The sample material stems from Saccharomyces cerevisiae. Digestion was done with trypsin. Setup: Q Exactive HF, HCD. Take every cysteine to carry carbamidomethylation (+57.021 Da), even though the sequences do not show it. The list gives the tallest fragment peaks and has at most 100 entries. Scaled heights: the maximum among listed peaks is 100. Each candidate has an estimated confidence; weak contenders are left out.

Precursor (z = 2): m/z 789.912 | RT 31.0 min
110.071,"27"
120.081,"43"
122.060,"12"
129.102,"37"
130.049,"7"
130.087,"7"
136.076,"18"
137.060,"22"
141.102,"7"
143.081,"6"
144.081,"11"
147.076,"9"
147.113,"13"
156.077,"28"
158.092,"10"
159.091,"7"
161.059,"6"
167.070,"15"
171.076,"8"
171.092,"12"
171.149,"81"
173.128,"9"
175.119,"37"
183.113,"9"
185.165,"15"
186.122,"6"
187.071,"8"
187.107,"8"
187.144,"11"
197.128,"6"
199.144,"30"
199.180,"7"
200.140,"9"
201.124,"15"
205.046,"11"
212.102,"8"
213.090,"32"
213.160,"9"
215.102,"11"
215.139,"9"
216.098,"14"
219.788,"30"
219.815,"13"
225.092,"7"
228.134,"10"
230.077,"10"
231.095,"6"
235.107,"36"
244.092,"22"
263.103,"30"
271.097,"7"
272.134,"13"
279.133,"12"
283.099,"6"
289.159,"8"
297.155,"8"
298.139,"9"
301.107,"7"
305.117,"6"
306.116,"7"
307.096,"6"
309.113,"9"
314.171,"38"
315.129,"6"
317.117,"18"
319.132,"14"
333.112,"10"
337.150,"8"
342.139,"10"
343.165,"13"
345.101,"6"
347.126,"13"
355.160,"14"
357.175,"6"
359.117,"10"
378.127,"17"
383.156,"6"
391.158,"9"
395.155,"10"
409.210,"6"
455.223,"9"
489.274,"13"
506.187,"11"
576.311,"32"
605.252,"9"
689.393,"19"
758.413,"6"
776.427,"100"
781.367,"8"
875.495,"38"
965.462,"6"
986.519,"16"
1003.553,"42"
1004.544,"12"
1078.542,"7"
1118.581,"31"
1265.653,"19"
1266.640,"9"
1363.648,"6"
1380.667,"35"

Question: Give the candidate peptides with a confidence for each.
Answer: VVDFDQVSLSSLNR (very strong, 99%)

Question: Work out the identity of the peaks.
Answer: 776.43 y7, 171.15 a2, 120.08 imm. F, 1003.55 y9, 875.50 y8, 314.17 b3, 175.12 y1, 1380.67 y12, 576.31 y5, 1118.58 y10, 199.14 b2, 689.39 y6, 1265.65 y11, 378.13 int(DFD), 986.52 y9-NH3, 272.13 y2-NH3, 489.27 y4, 506.19 int(DFDQ), 158.09 y1-NH3, 391.16 int(FDQ), 289.16 y2, 1363.65 y12-NH3, 758.41 y7-H2O

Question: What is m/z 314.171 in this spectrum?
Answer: The peak at m/z 314.171 is assigned to b3, which represents the first 3 residues (VVD), charge 1+.

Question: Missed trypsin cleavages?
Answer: Zero missed sites.

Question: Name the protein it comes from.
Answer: tRNA threonylcarbamoyladenosine dehydratase 2 (TCD2, P36101), residues 115 to 128.

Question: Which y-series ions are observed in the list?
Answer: y1, y2, y4, y5, y6, y7, y8, y9, y10, y11 and y12.